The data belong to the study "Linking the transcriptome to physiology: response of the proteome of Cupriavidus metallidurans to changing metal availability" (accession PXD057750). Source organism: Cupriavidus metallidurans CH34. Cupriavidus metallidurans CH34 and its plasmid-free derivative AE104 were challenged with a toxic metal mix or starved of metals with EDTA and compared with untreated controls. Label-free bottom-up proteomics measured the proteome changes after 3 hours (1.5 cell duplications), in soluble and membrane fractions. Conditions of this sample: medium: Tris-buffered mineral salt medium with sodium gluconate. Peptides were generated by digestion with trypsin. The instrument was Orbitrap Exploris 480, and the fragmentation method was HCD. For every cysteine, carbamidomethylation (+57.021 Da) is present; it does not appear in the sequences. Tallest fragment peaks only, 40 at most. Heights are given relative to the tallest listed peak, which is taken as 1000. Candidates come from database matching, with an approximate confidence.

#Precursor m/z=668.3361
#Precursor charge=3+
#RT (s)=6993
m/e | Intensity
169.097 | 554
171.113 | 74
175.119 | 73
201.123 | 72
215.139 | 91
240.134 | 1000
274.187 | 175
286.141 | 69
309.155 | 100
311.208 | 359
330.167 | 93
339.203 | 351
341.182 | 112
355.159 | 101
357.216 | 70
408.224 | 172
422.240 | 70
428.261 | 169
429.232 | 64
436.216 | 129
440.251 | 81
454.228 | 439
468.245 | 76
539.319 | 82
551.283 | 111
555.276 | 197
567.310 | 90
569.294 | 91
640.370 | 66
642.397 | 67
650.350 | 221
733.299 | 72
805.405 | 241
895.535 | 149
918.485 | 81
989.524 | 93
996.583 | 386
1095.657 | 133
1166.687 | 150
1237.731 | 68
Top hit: LCEAVCPALAISIESDVR - probable, 90%
Mass error: +0.1 ppm; Backbone bonds with an ion: 6 of 17; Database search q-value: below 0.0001; Protein match: NADH-quinone oxidoreductase subunit I (nuoI, Q1LPV5); Organism: Cupriavidus metallidurans; Precursor neutral mass: 2001.986 Da
Peak annotations:
y1 175.119
y2 274.187
b6 733.299
y7 805.405
y8 918.485
y9 989.524